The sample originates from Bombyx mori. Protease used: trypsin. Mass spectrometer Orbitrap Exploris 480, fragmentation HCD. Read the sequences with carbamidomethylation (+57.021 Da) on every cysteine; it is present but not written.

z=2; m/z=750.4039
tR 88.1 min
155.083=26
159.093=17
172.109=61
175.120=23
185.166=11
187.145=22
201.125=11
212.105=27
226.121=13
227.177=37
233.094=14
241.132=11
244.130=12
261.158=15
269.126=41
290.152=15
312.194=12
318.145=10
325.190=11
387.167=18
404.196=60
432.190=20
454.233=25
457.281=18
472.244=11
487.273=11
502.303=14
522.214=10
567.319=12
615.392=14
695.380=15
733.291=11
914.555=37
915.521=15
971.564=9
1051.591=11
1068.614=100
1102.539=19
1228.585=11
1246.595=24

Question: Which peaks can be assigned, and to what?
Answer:
261.158 → y2 +NK
502.303 → y4 +QL
615.392 → y5 +I
971.564 → y8 +NLE
1068.614 → y9 +P
212.105 → b3 +GGP
269.126 → b4 +G
432.190 → b5 +Y
244.130 → y2-17
1051.591 → y9-17
241.132 → a4
404.196 → a5
318.145 → int PGY
325.190 → int PNL
454.233 → int PNLE
567.319 → int PNLEI
695.380 → int PNLEIQ

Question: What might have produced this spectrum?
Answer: GGPGYPNLEIQLNK
ID confidence: high, 99%

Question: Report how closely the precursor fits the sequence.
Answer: Since the calculated m/z is 750.3963, the error works out to +10.2 ppm.

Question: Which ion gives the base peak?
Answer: The ion y9 accounts for m/z 1068.614: the last 9 residues (PNLEIQLNK), charge 1+.

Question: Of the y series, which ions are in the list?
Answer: y2, y4, y5, y8 and y9.